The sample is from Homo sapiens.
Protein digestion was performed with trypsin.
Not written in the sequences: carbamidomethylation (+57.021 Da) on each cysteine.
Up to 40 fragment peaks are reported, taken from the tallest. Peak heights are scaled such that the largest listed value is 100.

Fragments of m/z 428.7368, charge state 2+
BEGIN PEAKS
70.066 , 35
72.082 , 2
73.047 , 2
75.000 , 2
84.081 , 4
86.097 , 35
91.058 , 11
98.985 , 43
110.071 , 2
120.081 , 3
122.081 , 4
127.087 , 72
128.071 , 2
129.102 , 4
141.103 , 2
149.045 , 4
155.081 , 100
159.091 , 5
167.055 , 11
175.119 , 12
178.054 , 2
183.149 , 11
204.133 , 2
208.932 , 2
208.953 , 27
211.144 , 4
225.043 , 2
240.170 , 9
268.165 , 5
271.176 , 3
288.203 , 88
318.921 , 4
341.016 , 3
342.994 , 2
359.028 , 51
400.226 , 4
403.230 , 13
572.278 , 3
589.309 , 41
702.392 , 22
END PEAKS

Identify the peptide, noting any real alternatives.
GPIWDLR
Match probability: 0.99
Other possibilities: nothing close

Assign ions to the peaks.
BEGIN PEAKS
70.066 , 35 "imm P"
72.082 , 2 "?"
73.047 , 2 "?"
75.000 , 2 "?"
84.081 , 4 "?"
86.097 , 35 "imm L/I"
91.058 , 11 "?"
98.985 , 43 "?"
110.071 , 2 "?"
120.081 , 3 "?"
122.081 , 4 "?"
127.087 , 72 "a2"
128.071 , 2 "?"
129.102 , 4 "?"
141.103 , 2 "?"
149.045 , 4 "?"
155.081 , 100 "b2"
159.091 , 5 "imm W"
167.055 , 11 "?"
175.119 , 12 "y1"
178.054 , 2 "?"
183.149 , 11 "internal PI-CO"
204.133 , 2 "?"
208.932 , 2 "?"
208.953 , 27 "?"
211.144 , 4 "internal PI"
225.043 , 2 "?"
240.170 , 9 "a3"
268.165 , 5 "b3"
271.176 , 3 "y2-NH3"
288.203 , 88 "y2"
318.921 , 4 "?"
341.016 , 3 "?"
342.994 , 2 "?"
359.028 , 51 "?"
400.226 , 4 "y6 2+"
403.230 , 13 "y3"
572.278 , 3 "y4-NH3"
589.309 , 41 "y4"
702.392 , 22 "y5"
END PEAKS

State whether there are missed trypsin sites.
No missed sites.

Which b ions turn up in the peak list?
b2 and b3.

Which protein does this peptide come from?
Heterogeneous nuclear ribonucleoprotein Q (SYNCRIP, O60506), residues 186 to 192; number of other genes with the same peptide: 1.

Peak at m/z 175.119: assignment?
At m/z 175.119: y1, corresponding to the last residue (R), charge 1+.